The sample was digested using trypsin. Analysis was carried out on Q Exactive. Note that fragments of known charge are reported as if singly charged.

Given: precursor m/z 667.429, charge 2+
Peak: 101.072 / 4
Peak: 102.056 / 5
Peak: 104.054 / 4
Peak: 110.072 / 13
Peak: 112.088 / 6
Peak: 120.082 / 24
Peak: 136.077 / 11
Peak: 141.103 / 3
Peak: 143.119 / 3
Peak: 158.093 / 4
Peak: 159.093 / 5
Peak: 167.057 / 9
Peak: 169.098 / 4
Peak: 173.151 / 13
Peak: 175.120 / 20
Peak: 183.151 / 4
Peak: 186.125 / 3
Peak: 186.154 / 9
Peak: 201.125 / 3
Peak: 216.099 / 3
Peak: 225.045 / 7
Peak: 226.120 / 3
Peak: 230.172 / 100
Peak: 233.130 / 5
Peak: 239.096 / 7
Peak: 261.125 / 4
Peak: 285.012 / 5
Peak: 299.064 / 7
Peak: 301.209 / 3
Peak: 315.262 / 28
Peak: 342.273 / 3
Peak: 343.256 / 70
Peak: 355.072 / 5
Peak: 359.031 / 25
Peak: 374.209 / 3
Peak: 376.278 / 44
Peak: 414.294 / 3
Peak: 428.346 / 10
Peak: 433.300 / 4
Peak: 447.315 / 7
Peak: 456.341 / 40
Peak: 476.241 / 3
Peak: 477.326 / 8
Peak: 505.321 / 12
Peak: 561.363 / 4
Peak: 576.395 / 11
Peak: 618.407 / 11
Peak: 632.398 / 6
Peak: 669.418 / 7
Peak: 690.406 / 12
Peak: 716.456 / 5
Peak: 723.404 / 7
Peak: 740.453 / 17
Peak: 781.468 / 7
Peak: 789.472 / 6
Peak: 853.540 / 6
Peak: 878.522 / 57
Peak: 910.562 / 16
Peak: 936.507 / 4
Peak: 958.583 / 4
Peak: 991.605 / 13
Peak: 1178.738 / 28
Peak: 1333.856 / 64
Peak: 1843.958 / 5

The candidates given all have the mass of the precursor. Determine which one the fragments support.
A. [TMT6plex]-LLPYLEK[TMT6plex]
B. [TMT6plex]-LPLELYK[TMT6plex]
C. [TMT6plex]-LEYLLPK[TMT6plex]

A fits best. b and y ions matched to peaks: 10 for A, 5 for B and 4 for C.

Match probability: 99%
Peaks accounted for:
| m/z | ion |
|---|---|
| 376.278 | y1+ |
| 505.321 | y2+ |
| 618.407 | y3+ |
| 781.468 | y4+ |
| 878.522 | y5+ |
| 991.605 | y6+ |
| 343.256 | b1+ |
| 456.341 | b2+ |
| 716.456 | b4+ |
| 958.583 | b6+ |
| 315.262 | a1+ |
| 428.346 | a2+ |
| 1333.856 | precursor+ |
| 374.209 | int(LPY) |
| 102.056 | imm E |
| 136.077 | imm Y |
| 230.172 | tag ion |